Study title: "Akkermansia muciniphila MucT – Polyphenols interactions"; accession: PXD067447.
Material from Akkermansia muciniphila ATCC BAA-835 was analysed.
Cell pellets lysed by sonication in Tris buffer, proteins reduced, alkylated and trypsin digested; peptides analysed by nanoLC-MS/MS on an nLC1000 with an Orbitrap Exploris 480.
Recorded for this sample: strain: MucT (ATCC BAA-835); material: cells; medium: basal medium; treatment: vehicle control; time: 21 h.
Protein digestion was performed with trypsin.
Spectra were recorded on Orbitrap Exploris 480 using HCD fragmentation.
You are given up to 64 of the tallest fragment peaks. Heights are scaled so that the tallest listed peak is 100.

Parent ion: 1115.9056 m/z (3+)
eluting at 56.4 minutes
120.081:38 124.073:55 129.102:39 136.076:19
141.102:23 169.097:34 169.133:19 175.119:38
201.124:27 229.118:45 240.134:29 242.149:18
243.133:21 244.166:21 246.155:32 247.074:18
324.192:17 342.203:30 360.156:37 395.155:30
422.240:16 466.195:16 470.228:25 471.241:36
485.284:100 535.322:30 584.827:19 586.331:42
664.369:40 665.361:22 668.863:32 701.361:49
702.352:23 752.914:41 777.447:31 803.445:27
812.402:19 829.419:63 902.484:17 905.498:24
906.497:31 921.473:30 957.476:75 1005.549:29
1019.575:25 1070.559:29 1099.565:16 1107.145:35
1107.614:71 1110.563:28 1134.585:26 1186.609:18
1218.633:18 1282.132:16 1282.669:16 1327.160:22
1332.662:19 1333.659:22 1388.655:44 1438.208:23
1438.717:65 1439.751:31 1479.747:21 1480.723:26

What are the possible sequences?
EVIEPPNLIEIQLQSYFDFLQQDTPAAAR
Match probability: 99%
Next best: none

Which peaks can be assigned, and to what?
- y5, 485.284
- y9, 957.476
- y25²⁺ M+1, 1438.717
- y8, 829.419
- y7, 701.361
- b2, 229.118
- y6, 586.331
- int(PPNLIE), 664.369
- y1, 175.119
- imm F, 120.081
- b4, 471.241
- int(PA), 169.097
- y2, 246.155
- int(PPNLI), 535.322
- b3, 342.203
- int(PAA), 240.134
- y10, 1070.559
- b9, 1005.549
- a2, 201.124
- b10, 1134.585
- y9-H2O²⁺, 470.228
- y25²⁺, 1438.208
- int(PA-CO), 141.102
- b6, 665.361
- y12 M+1, 1333.659
- y13, 1479.747
- int(IE), 243.133
- y12, 1332.662
- imm Y, 136.076
- y8-NH3, 812.402
- y21-H2O²⁺, 1218.633
- int(IQ), 242.149
- b3-H2O, 324.192
- int(PPNL), 422.240